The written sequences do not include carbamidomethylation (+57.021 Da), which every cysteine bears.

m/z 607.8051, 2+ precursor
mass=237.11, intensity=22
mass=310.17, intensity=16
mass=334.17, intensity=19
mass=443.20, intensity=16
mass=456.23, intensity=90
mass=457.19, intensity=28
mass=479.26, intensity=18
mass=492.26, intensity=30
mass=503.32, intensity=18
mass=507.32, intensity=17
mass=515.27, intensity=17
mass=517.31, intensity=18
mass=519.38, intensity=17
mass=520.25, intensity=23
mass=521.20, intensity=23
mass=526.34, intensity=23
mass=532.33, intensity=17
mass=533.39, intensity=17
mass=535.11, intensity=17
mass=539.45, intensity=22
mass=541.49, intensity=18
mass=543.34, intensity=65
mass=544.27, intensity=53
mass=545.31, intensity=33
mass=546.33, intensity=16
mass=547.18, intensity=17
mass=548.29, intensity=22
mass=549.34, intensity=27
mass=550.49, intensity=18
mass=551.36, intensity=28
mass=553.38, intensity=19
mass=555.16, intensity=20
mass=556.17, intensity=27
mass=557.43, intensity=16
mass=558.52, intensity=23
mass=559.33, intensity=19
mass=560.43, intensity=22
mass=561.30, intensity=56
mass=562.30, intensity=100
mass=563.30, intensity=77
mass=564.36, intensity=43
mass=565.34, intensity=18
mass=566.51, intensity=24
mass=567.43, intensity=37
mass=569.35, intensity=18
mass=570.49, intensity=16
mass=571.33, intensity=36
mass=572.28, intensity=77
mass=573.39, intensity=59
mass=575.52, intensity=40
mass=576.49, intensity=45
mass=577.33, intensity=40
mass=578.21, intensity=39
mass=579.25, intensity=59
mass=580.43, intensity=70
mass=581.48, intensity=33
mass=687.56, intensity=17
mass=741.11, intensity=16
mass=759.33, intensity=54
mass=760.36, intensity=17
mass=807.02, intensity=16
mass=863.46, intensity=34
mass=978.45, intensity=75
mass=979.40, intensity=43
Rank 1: HVDGGGVHPPSR 90%
Calculated mass: 1213.5952 Da | Intensity explained: 20% | Bond coverage: 4 of 11
Peak labels:
b2: 237.11
b3-H2O: 334.17
y4: 456.23
y4 isotope: 457.19
y11^2+: 539.45
b8: 759.33
b8 isotope: 760.36
y9: 863.46
y10: 978.45
y10 isotope: 979.40

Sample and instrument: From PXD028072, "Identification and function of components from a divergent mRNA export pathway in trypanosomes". Derived from Trypanosoma cruzi Dm28c. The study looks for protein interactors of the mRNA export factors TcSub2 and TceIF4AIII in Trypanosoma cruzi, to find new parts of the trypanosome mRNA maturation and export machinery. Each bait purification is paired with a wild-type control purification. Recorded for this sample: strain: Dm28c; treatment: pull-down bait TcSub2. Digestion protease: trypsin. The instrument used was LTQ Orbitrap XL ETD. Low-resolution MS/MS; allow 0.5 m/z on fragment masses.